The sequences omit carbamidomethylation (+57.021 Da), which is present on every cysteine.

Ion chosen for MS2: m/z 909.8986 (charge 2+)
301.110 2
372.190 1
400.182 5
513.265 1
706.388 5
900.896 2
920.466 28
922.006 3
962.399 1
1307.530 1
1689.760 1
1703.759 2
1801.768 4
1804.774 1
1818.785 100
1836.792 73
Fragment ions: y8 (962.399), y15 (1703.759), b3 (301.110), b4 (400.182), b5 (513.265), b15 (1689.760), a4 (372.190), precursor-H2O++ (900.896), precursor (1818.785)
Possible peptides:
- DGQVINETSQHHDDLE(-h2o), probability 0.15
- DGQVINETSQHHD(-h2o)DLE, probability 0.05
- DGQVINETSQHHDD(-h2o)LE, probability 0.05
- DGQVINETS(-h2o)QHHDDLE, probability 0.05
Measured neutral mass: 1817.783 Da

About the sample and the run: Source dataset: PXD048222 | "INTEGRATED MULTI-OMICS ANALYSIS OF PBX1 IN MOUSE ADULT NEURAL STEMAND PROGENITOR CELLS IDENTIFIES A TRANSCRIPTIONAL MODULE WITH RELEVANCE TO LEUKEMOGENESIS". Taxon: Mus musculus. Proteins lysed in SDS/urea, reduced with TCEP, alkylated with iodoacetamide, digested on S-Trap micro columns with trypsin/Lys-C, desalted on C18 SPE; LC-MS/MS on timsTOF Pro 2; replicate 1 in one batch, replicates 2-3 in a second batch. Enzyme: trypsin. The instrument was timsTOF Pro 2. Peaks come from MaxQuant's processed lists, in which most multiply charged fragments are given as 1+.